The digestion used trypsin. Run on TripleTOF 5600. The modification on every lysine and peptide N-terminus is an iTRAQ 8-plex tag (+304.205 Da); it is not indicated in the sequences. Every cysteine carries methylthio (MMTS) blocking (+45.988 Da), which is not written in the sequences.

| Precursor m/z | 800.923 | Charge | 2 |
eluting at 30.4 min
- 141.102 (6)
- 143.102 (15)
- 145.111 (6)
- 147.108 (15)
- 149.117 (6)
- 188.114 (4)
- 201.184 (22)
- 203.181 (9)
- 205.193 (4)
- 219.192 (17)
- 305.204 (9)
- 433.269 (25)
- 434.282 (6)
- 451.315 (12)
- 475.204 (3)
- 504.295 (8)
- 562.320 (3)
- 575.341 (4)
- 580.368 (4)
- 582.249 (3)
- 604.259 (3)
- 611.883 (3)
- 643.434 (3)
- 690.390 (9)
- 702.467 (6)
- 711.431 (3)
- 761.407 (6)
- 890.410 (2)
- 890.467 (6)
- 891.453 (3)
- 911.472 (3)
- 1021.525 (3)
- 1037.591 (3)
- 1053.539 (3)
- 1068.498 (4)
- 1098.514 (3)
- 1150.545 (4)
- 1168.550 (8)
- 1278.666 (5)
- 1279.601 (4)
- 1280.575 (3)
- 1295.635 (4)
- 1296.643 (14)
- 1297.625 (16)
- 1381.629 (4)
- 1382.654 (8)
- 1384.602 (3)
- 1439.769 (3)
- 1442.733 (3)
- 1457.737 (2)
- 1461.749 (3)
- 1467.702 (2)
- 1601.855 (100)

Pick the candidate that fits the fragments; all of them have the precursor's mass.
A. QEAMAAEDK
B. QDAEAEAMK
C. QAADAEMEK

QAADAEMEK, candidate C. Matched b and y fragment ions: 4 for A, 4 for B and 8 for C.

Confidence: near certain
Assignments: b1 433.269; y1 451.315; b6 890.467; b5 761.407; b3 575.341; y2 580.368; b8 1150.545; y5 911.472